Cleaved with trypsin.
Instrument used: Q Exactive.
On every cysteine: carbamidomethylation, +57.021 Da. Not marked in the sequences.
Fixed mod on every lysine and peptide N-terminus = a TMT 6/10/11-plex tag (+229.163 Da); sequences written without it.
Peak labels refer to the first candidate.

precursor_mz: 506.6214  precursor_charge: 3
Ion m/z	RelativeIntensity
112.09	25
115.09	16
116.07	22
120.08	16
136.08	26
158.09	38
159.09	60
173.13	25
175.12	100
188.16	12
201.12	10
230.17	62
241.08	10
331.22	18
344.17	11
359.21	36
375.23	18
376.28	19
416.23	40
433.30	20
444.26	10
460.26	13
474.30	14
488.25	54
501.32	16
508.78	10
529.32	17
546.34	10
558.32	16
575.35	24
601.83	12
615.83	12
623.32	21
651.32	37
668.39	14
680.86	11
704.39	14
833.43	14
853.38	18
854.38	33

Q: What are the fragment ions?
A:
* 175.12 = y1
* 230.17 = tag ion
* 416.23 = b2
* 158.09 = y1-NH3
* 359.21 = b1
* 173.13 = internal TV-CO
* 112.09 = R-NH3 immonium
* 575.35 = y5
* 375.23 = y3
* 331.22 = a1
* 529.32 = b3
* 501.32 = a3
* 668.39 = b4-NH3
* 704.39 = y6
* 833.43 = y7
* 474.30 = y4
* 615.83 = b9++
* 201.12 = internal TV

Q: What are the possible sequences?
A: EGIREETVSLR - 99%

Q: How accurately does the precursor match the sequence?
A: The computed m/z is 506.6210; the error is therefore +0.8 ppm.

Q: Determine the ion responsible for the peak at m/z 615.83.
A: m/z 615.83, ion b9++, the first 9 residues (EGIREETVS), charge 2+.

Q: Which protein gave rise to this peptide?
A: Proteasome subunit beta type-1 (PSMB1, P20618), residues 229 to 239.